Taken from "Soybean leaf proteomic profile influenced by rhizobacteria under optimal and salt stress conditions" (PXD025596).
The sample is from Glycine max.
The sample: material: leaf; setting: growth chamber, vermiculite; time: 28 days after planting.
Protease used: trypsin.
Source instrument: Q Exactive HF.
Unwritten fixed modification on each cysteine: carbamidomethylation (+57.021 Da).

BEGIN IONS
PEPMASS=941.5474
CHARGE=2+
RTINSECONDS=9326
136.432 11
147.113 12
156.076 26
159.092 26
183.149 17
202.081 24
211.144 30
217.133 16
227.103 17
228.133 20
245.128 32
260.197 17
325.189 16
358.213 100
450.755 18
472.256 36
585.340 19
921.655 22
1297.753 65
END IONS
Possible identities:
1. LPFLNPLNMLQVEILK 60%
2. LPFLNPINMLQVEILK 30%
These differ only by I and L, which have the same mass.
Neutral mass: 1881.080 Da
Annotation for the leading candidate:
| m/z | ion |
|---|---|
| 147.113 | y(1)+ |
| 183.149 | a(2)+ |
| 211.144 | b(2)+ |
| 217.133 | internal PF-CO |
| 228.133 | internal LN |
| 245.128 | internal PF |
| 260.197 | y(2)+ |
| 325.189 | internal LNP |
| 358.213 | b(3)+ |
| 472.256 | internal PFLN |
| 585.340 | b(5)+ |
| 1297.753 | y(11)+ |